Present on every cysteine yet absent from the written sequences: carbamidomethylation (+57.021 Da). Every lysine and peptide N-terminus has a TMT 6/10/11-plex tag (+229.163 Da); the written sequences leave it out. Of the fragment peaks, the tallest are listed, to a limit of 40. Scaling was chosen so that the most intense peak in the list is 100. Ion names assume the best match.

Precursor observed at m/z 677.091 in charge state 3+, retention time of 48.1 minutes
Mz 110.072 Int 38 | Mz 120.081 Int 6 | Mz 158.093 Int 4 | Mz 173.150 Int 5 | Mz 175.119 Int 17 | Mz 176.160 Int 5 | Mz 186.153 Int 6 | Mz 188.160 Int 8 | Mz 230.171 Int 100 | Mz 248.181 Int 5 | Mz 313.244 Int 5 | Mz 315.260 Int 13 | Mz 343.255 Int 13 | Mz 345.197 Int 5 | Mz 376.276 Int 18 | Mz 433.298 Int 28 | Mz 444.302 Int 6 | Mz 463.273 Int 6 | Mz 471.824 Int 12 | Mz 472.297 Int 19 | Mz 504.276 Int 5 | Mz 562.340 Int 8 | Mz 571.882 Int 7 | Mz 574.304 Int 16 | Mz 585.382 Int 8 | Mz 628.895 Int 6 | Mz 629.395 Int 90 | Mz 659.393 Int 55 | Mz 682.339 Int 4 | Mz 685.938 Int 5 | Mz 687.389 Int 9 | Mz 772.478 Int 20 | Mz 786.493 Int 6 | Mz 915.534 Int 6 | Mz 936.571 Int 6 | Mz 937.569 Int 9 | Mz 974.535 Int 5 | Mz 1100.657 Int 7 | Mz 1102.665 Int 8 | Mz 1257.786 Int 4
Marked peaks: 376.276 y1, 433.298 y2, 562.340 y3, 659.393 y4, 772.478 y5, 974.535 y7, 343.255 b1, 472.297 b2, 585.382 b3, 471.824 b4++, 571.882 b6++, 1257.786 b7, 629.395 b7++, 685.938 b8++, 315.260 a1, 444.302 a2, 230.171 intact tag
Assignment: IEIKLSDIPEGK - high
Elemental formula: C84[13C]12H164N17[15N]3O26
Explained intensity: 68%
Cleavages seen: 11 of 11
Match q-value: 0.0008
From protein: Cytochrome b-c1 complex subunit Rieske, mitochondrial (Uqcrfs1, Q9CR68)
Residues: 152-163
Order taken from the database: none

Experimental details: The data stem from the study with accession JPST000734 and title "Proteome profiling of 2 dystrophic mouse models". The sample originates from Mus musculus. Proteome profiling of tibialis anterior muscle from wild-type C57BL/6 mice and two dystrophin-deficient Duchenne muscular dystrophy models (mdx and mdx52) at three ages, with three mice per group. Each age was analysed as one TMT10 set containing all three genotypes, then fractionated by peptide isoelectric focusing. Conditions of this sample: strain: C57BL/6 background; material: tibialis anterior muscle; health: mixed: healthy and Duchenne muscular dystrophy models; time: 16 weeks of age; multiplexed genotypes: wild type, mdx, mdx52 (3 mice each); fraction: IEF fraction 61. The proteins were cleaved with trypsin. Fragmentation was carried out by HCD, with Q Exactive as the instrument.